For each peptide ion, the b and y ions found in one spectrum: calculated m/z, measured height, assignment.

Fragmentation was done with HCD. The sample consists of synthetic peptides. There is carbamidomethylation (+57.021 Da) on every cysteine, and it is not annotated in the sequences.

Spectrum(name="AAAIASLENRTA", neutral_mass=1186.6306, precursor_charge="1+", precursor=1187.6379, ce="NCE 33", peakList=[(143.081, 30, "b2"), (191.103, 20, "y2"), (214.119, 190, "b3"), (327.203, 220, "b4"), (347.204, 110, "y3"), (398.240, 160, "b5"), (461.247, 999, "y4"), (485.272, 220, "b6"), (590.289, 70, "y5"), (598.356, 80, "b7"), (703.373, 100, "y6"), (727.398, 110, "b8"), (790.405, 80, "y7"), (841.441, 30, "b9"), (861.442, 70, "y8"), (974.527, 40, "y9"), (997.543, 420, "b10"), (1045.564, 40, "y10"), (1098.590, 190, "b11"), (1116.601, 819, "y11")])

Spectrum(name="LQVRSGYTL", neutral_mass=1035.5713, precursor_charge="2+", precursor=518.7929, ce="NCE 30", peakList=[(132.102, 440, "y1"), (233.150, 609, "y2"), (242.150, 470, "b2"), (341.218, 30, "b3"), (396.213, 20, "y3"), (402.722, 90, "b7(2+)"), (453.246, 200, "b8(2+)"), (462.251, 40, "y8(2+)"), (497.319, 80, "b4"), (641.373, 150, "b6"), (696.367, 180, "y6"), (795.436, 989, "y7"), (804.436, 999, "b7"), (905.484, 539, "b8"), (923.495, 240, "y8")])

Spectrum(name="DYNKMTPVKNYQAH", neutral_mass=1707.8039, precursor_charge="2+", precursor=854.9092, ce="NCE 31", peakList=[(156.077, 999, "y1"), (227.114, 490, "y2"), (279.098, 235, "b2"), (355.172, 78, "y3"), (393.140, 137, "b3"), (475.226, 59, "b8(2+)"), (518.236, 137, "y4"), (521.235, 157, "b4"), (632.279, 215, "y5"), (652.276, 411, "b5"), (658.843, 157, "y11(2+)"), (715.864, 137, "y12(2+)"), (753.324, 450, "b6"), (760.374, 235, "y6"), (777.375, 59, "b13(2+)"), (797.396, 157, "y13(2+)"), (859.442, 39, "y7"), (949.445, 78, "b8"), (956.495, 940, "y8"), (1057.542, 548, "y9"), (1077.540, 39, "b9"), (1188.583, 431, "y10"), (1316.678, 59, "y11"), (1354.646, 39, "b11"), (1482.705, 137, "b12"), (1553.742, 196, "b13")])

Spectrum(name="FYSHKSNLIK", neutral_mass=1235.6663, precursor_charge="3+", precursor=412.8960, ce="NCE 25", peakList=[(147.113, 270, "y1"), (187.144, 20, "y3(2+)"), (260.197, 60, "y2"), (311.139, 90, "b2"), (351.729, 40, "y6(2+)"), (373.281, 20, "y3"), (420.259, 290, "y7(2+)"), (432.704, 10, "b7(2+)"), (463.775, 999, "y8(2+)"), (487.324, 10, "y4"), (489.246, 40, "b8(2+)"), (545.306, 799, "y9(2+)"), (574.356, 130, "y5"), (702.451, 170, "y6"), (839.510, 20, "y7"), (977.484, 30, "b8")])

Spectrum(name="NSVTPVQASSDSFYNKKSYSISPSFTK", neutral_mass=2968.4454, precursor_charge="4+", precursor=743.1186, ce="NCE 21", peakList=[(202.082, 202, "b2"), (301.151, 214, "b3"), (402.198, 143, "b4"), (666.346, 12, "y6"), (748.699, 12, "y20(3+)"), (791.385, 24, "y21(3+)"), (856.759, 820, "y23(3+)"), (884.447, 24, "b9"), (890.441, 999, "y24(3+)"), (923.464, 392, "y25(3+)"), (941.787, 12, "b26(3+)"), (942.481, 24, "y16(2+)"), (952.475, 36, "y26(3+)"), (1029.525, 24, "y9"), (1043.510, 12, "y18(2+)"), (1087.026, 24, "y19(2+)"), (1122.545, 24, "y20(2+)"), (1284.635, 24, "y23(2+)")])

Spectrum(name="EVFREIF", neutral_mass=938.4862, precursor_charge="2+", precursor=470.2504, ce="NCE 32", peakList=[(166.086, 721, "y1"), (229.118, 67, "b2"), (279.170, 33, "y2"), (532.288, 55, "b4"), (564.314, 211, "y4"), (661.330, 333, "b5"), (711.382, 999, "y5"), (774.414, 144, "b6"), (810.451, 67, "y6")])

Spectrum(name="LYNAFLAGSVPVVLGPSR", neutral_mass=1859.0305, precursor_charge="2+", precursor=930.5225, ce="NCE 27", peakList=[(277.155, 50, "b2"), (359.204, 30, "y3"), (391.198, 140, "b3"), (416.225, 200, "y4"), (462.235, 160, "b4"), (529.309, 100, "y5"), (609.303, 150, "b5"), (628.378, 70, "y6"), (722.387, 110, "b6"), (793.424, 100, "b7"), (824.499, 779, "y8"), (850.446, 50, "b8"), (923.567, 200, "y9"), (937.478, 40, "b9"), (1010.599, 220, "y10"), (1036.546, 20, "b10"), (1067.621, 999, "y11"), (1138.658, 909, "y12"), (1251.742, 589, "y13"), (1398.810, 290, "y14"), (1469.848, 70, "y15"), (1583.890, 20, "y16")])